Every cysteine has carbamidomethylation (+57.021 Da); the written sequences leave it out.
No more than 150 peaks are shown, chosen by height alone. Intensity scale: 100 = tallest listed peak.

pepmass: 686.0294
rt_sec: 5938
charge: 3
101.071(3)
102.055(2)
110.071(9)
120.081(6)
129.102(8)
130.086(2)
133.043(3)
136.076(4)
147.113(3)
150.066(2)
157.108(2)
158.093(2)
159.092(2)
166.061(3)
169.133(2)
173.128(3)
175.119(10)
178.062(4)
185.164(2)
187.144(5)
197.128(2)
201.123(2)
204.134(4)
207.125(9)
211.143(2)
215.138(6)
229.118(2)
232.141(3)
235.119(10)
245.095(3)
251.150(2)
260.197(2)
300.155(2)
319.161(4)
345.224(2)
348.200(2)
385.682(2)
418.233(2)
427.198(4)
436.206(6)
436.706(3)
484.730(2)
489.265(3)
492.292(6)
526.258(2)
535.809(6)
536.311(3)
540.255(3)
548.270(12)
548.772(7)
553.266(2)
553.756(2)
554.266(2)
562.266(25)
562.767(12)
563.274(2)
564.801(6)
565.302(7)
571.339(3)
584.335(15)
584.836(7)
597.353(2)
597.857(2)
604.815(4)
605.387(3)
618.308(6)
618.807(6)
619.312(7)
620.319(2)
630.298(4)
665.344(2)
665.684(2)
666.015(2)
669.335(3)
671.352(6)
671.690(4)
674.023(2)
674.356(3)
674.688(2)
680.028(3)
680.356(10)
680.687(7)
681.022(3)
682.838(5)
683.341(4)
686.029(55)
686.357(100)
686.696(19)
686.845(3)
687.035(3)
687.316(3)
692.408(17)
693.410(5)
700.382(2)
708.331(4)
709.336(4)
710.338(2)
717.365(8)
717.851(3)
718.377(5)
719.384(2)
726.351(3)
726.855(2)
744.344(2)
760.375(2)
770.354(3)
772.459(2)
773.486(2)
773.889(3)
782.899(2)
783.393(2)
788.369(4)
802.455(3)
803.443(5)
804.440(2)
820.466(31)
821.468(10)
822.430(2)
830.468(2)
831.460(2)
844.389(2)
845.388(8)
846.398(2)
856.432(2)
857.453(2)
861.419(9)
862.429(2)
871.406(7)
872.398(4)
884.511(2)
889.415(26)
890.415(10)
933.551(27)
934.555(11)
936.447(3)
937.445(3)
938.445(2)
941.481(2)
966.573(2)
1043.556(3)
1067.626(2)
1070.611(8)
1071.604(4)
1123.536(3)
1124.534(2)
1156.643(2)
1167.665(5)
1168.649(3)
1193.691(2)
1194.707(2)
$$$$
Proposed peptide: RWTGEGTTPHLQSIFLGR
Confidence: 0.99
PTMs: none
Elemental formula: C92H142N28O26
Monoisotopic mass: 2055.0650 Da
Error: +0.7 ppm
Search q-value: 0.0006
Taxon: Mus musculus
Measured neutral mass: 2055.066 Da
Labelled peaks:
p+++ isotope 686.357
p+++ 686.029
y7 820.466
y8 933.551
b8 889.415
b10++ 562.266
p+++ 2nd isotope 686.696
y6 692.408
y10++ 584.335
b10++ isotope 562.767
y8 isotope 934.555
y7 isotope 821.468
internal PH 235.119
p-NH3+++ 680.356
y1 175.119
b8 isotope 890.415
internal PH-CO 207.125
Imm-H 110.071
a8 861.419
y9 1070.611
b8-H2O 871.406
b11++ isotope 619.312
y10++ isotope 584.836
p-NH3+++ isotope 680.687
b11++ 618.807
y4 492.292
b8-H2O++ 436.206
y9++ 535.809
Imm-F 120.081
b12++ 682.838
y10 1167.665
y6 isotope 693.410
y7-NH3 803.443
b7 788.369
b12++ isotope 683.341
b8-NH3 872.398
b5 630.298
y9++ isotope 536.311
b7-H2O 770.354
b10 1123.536
Imm-Q 101.071
b8-H2O++ isotope 436.706
p-H2O+++ 680.028
y2 232.141
b13++ 726.351
p-NH3+++ 2nd isotope 681.022
p+++ 3rd isotope 687.035
internal SI-CO 173.128
y7-H2O 802.455
b14-H2O++ 773.889
internal SI 201.123
y3 345.224
y1-H2O 157.108
b10 isotope 1124.534
internal PHL 348.200
b7-H2O++ 385.682
Imm-E 102.055
a8 isotope 862.429
b10-NH3++ 553.756
b13++ isotope 726.855
b15++ 856.432
b14++ 782.899
b9-H2O++ 484.730
y16++ 857.453
y7-NH3 isotope 804.440
a7 760.375
internal HL 251.150
b10++ 2nd isotope 563.274
b10-H2O++ 553.266
internal TTP 300.155
b17++ 941.481
Imm-W 159.092
y1-NH3 158.093

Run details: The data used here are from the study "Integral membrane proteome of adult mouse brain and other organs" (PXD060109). Sample species: Mus musculus. Experimental condition: genotype: wild type; material: spleen; extract: integral membrane fraction (carbonate-extracted); time: adult. Digestion was done with trypsin.